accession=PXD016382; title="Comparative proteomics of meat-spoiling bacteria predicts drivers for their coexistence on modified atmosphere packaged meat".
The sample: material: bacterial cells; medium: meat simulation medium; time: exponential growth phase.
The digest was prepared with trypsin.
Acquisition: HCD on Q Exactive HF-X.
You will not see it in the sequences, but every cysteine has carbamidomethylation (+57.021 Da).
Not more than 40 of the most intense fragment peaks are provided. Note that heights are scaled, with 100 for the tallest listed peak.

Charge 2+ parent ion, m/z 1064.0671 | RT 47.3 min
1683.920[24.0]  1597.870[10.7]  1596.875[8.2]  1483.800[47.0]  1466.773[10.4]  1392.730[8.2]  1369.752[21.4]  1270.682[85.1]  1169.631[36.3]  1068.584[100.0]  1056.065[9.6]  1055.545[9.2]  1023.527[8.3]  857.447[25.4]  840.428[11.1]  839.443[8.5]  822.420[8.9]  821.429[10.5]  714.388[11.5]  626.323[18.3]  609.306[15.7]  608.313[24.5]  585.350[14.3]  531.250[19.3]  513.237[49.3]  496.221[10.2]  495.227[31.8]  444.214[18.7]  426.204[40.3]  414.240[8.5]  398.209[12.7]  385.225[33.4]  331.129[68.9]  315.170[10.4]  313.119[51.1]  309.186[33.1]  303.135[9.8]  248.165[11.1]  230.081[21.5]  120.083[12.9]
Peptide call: DNTISINVTTPSGIETVHTK
Estimated confidence: almost certain, 99%
Modifications: none
Elemental formula: C90H151N25O34
Calculated monoisotopic mass: 2126.0855 Da
Explained intensity: 81%
Bond coverage: 13 of 19
Neutral mass: 2126.120 Da
Residues the ladder does not order: D1-N2, P11-I14, T16-V17, T19-K20
Assigned peaks: 230.081: b2; 248.165: y2; 303.135: a3; 313.119: b3-H2O; 315.170: int. SIN; 331.129: b3; 385.225: y3; 414.240: int. SINV; 426.204: b4-H2O; 444.214: b4; 513.237: b5-H2O; 531.250: b5; 585.350: y5; 626.323: b6-H2O; 714.388: y6; 839.443: b8-H2O; 840.428: b8-NH3; 857.447: b8; 1055.545: parent-NH3 2+; 1068.584: y10; 1169.631: y11; 1270.682: y12; 1369.752: y13; 1466.773: y14-NH3; 1483.800: y14; 1596.875: y15; 1597.870: y15 iso1; 1683.920: y16